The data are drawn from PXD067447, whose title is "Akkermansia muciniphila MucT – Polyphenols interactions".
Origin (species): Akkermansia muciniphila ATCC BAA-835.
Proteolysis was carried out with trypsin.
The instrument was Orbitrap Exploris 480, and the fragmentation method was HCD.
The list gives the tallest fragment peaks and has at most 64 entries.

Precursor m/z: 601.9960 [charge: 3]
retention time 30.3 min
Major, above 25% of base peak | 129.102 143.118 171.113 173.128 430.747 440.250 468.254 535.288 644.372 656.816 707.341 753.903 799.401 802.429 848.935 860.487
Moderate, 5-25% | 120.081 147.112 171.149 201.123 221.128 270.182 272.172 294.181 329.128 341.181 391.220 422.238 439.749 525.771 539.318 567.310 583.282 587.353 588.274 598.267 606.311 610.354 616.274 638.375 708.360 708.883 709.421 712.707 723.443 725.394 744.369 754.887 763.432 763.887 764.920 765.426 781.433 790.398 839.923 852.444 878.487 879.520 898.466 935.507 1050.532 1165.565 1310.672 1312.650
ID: SLPGC[Propionamide]SSLKPGELAVFK (90%)
Elemental formula: C81H134N20O24S
Explained intensity: 45%
Bonds covered: 9 of 16
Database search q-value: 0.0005
Precursor neutral mass: 1802.966 Da
Residues whose order the peaks leave open: S1-L2, S7-K9, G11-V15
Interpreted peaks: 147.112 = y1, 294.181 = y2, 763.432 = y7, 860.487 = y8, 430.747 = y8(2+), 638.375 = y12(2+), 725.394 = y13(2+), 753.903 = y14(2+), 802.429 = y15(2+), 535.288 = y15(3+), 201.123 = b2, 616.274 = b6, 129.102 = y1-H2O, 422.238 = y8-NH3(2+), 598.267 = b6-H2O, 173.128 = a2, 270.182 = a3, 329.128 = PGC[Propionamide] internal, 567.310 = PGELAV internal, 120.081 = immonium F